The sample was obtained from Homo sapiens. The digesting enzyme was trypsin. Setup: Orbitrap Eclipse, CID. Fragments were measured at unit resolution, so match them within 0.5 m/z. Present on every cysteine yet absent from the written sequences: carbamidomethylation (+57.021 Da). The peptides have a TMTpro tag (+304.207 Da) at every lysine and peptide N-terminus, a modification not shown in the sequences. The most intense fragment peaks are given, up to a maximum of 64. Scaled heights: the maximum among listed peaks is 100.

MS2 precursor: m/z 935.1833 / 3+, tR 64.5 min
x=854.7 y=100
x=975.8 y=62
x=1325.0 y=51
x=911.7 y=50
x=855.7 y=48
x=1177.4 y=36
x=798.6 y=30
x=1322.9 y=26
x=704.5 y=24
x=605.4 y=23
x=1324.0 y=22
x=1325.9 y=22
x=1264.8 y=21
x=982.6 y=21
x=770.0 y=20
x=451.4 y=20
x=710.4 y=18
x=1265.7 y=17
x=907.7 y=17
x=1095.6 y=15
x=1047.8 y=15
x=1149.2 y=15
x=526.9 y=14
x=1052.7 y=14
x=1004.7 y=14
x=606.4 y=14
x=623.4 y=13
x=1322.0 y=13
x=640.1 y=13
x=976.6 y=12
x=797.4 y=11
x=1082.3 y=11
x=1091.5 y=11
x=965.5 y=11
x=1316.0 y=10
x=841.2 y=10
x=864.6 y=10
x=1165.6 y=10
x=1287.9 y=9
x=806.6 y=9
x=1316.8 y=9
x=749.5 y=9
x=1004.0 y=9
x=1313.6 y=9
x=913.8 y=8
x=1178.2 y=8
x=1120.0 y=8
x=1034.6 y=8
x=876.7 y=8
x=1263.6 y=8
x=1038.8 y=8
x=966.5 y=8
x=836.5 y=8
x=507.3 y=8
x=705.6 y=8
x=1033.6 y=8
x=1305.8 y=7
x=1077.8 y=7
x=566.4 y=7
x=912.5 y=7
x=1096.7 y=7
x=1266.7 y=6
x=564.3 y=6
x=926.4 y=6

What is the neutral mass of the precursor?
Neutral mass = 3 × (m/z − 1.00728) = 2802.528 Da.

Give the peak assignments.
451.4: y1, 566.4: y2, 623.4: y3, 710.4: y4, 797.4: y5, 982.6: y7, 1095.6: y8, 876.7: y14++, 1149.2: y16++, 507.3: b2, 1052.7: b4, 526.9: b4++, 640.1: b6++, 704.5: b7++, 770.0: b8++, 798.6: b9++, 975.8: b12++, 1004.0: b13++, 1047.8: b14++, 1177.4: b17++, 836.5: y6-H2O, 965.5: y7-NH3, 1034.6: b4-H2O, 1038.8: b14-H2O++, 1082.3: b15-H2O++, 854.7: b10++ or y6, 911.7: b11++ or a3, 1096.7: y8 13C

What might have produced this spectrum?
1. SDKLPEEMGLLQGSSGDK (firm, 99%)

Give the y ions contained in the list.
y1, y2, y3, y4, y5, y7, y8, y14 and y16.

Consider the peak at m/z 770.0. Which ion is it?
The peak at m/z 770.0 is the ion b8++, which here means the first 8 residues (SDKLPEEM), charge 2+.

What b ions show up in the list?
b2, b4, b6, b7, b8, b9, b12, b13, b14 and b17.